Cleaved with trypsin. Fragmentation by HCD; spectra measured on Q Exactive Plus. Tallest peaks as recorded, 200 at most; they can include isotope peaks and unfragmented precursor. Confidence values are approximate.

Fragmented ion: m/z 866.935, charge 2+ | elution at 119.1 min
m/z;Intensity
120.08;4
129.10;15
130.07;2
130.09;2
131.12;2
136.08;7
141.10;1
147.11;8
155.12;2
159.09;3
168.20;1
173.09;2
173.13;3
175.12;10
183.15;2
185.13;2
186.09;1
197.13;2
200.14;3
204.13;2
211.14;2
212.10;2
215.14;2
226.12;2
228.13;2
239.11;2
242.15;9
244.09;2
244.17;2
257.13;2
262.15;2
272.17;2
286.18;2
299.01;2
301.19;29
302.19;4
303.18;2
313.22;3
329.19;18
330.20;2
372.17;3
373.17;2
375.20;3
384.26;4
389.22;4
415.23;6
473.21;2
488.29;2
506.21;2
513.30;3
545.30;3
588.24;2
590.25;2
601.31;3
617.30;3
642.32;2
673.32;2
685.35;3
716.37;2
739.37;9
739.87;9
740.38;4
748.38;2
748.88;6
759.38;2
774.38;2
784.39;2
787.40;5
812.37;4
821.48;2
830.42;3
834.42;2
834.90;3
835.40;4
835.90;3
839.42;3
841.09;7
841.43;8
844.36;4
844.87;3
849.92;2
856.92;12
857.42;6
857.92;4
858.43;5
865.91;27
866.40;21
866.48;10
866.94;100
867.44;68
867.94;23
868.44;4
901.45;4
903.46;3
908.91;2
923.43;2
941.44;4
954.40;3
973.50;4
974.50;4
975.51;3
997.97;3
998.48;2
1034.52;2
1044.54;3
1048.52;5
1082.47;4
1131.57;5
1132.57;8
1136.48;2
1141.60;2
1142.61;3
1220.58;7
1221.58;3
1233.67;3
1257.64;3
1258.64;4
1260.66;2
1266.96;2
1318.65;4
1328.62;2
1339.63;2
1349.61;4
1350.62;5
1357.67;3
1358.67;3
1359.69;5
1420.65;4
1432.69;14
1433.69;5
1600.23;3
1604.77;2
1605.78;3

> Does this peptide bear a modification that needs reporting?
No modification to report.

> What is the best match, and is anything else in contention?
KALAEGDFAASAWNPGK
Match confidence: confident, 99%

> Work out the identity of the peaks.
Imm-F (120.08) | y1-H2O (129.10) | y1-NH3 (130.09) | y1 (147.11) | Imm-W (159.09) | b2 (200.14) | y2 (204.13) | y3 (301.19) | y3 isotope (302.19) | b3 (313.22) | int. AWN (372.17) | b4 (384.26) | y4 (415.23) | b5 (513.30) | y5 (601.31) | b7 (685.35) | y7 (759.38) | y8 (830.42) | prec-NH3++ (858.43) | prec++ (866.94) | prec++ isotope (867.44) | prec++ 2nd isotope (867.94) | prec++ 3rd isotope (868.44) | y9 (901.45) | b9 (903.46) | b10 (974.50) | y10 (1048.52) | b12 (1132.57) | y12 (1220.58) | y12 isotope (1221.58) | b13 (1318.65) | y13 (1349.61) | y13 isotope (1350.62) | y14 (1420.65) | b14 (1432.69) | b14 isotope (1433.69) | y16 (1604.77) | y16 isotope (1605.78)

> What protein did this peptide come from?
phosphoinositide 5-phosphatase (Synj, Q5U0V7), residues 824 to 840.

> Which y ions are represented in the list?
y1, y2, y3, y4, y5, y7, y8, y9, y10, y12, y13, y14 and y16.

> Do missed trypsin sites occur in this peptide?
1, namely after K1.